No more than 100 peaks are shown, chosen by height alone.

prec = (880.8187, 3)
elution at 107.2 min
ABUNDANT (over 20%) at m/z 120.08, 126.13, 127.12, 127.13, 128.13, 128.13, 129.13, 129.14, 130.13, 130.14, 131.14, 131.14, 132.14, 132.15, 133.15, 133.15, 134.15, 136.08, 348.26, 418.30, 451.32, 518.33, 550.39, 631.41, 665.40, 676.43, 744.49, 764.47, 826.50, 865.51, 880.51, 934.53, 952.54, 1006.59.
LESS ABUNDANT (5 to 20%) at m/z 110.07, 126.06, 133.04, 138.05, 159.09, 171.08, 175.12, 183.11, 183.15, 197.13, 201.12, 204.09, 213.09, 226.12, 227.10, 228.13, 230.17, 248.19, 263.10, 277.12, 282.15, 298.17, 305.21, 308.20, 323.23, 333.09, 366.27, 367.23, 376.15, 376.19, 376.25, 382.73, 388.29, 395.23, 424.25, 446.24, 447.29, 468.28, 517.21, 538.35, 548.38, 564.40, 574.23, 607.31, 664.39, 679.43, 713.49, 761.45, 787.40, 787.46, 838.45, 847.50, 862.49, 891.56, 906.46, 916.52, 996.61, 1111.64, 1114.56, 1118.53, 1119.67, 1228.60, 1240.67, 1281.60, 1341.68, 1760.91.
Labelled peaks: y(1) = 451.32; y(3) = 676.43; b(1) = 418.30; b(4) = 838.45; b(6) = 1114.56; b(7) = 1228.60; b(8) = 1341.68; F immonium = 120.08; C(cam) immonium = 133.04; Y immonium = 136.08; whole tag = 305.21; tag reporter = 126.13; tag reporter = 127.12; tag reporter = 127.13; tag reporter = 128.13; tag reporter = 128.13; tag reporter = 129.13; tag reporter = 129.14; tag reporter = 130.13; tag reporter = 130.14; tag reporter = 131.14; tag reporter = 131.14; tag reporter = 132.14; tag reporter = 132.15; tag reporter = 133.15; tag reporter = 133.15; tag reporter = 134.15
First choice: (+304.21)-LPC(+57.02)YFENLLSYFLPQK(+304.21), 0.99
Formula: C114[13C]14H192N22[15N]4O31S; Calculated monoisotopic mass: 2639.4319 Da; Backbone bonds with an ion: 7 of 15; Observed mass: 2639.434 Da; Residues whose order the peaks leave open: P2-Y4, F5-E6, L9-L13, P14-Q15
Further peaks fit a co-eluting peptide: (+304.21)-NVLIFDLGGGTFDVSILTIEDGIFEVK(+304.21) (4+), giving b(2) = 518.33; y(2) = 550.39; b(3) = 631.41; y(3) = 679.43; b(4) = 744.49; y(4) = 826.50; b(5) = 891.56; y(6) = 996.61; b(6) = 1006.59; y(7) = 1111.64; b(7) = 1119.67; y(8) = 1240.67

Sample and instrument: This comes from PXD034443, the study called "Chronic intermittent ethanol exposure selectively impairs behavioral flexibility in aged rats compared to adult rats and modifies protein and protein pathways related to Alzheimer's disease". Organism of origin: Rattus norvegicus. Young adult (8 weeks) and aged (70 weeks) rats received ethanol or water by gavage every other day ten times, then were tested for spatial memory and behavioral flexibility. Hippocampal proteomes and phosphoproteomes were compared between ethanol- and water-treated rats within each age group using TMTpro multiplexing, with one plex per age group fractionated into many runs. The proteins were cleaved with trypsin. The mass spectrometer was Q Exactive HF.